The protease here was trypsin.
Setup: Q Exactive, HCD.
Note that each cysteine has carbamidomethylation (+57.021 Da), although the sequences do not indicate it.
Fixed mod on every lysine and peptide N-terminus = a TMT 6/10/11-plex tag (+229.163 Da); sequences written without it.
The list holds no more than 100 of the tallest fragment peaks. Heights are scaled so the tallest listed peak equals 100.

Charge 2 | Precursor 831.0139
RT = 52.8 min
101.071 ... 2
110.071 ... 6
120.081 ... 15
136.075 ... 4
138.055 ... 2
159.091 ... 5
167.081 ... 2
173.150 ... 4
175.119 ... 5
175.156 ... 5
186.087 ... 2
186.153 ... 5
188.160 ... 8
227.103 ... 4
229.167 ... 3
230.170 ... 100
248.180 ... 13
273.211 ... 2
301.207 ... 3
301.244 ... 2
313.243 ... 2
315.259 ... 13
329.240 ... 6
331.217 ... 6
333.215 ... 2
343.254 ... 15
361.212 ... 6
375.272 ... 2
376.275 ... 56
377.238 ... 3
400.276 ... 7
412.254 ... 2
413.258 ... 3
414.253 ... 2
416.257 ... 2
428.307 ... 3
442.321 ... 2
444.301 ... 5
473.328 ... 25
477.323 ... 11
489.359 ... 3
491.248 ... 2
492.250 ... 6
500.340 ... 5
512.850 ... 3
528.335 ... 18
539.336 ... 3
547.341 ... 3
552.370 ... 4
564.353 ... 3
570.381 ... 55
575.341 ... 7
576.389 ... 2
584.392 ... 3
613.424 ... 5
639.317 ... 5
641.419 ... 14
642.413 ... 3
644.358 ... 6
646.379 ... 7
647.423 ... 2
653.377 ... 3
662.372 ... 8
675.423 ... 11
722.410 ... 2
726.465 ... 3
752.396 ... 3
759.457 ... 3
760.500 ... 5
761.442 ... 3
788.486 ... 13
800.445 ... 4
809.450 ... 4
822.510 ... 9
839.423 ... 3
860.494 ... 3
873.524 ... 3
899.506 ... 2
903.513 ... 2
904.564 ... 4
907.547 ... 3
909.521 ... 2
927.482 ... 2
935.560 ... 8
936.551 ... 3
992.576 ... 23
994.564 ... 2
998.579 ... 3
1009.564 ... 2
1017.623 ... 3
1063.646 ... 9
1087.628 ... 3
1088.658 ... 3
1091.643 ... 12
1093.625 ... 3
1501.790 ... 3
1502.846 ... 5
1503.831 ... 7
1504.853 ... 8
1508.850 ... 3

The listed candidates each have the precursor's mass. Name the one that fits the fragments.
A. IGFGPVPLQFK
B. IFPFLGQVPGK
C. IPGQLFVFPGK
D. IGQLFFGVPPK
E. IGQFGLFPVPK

Select D (IGQLFFGVPPK). Matches (b and y ions) = 4 for A, 3 for B, 2 for C, 12 for D and 6 for E.

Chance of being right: 99%
Peak assignments:
ion	m/z
intact tag	230.170
y1	376.275
y3	570.381
y2	473.328
b7	992.576
b3	528.335
b1	343.254
imm F	120.081
b4	641.419
b5	788.486
a1	315.259
b8	1091.643
a8	1063.646
b6	935.560
b2	400.276
a3	500.340
a4	613.424
y3-H2O	552.370
y5	726.465
int GQ	186.087
imm Q	101.071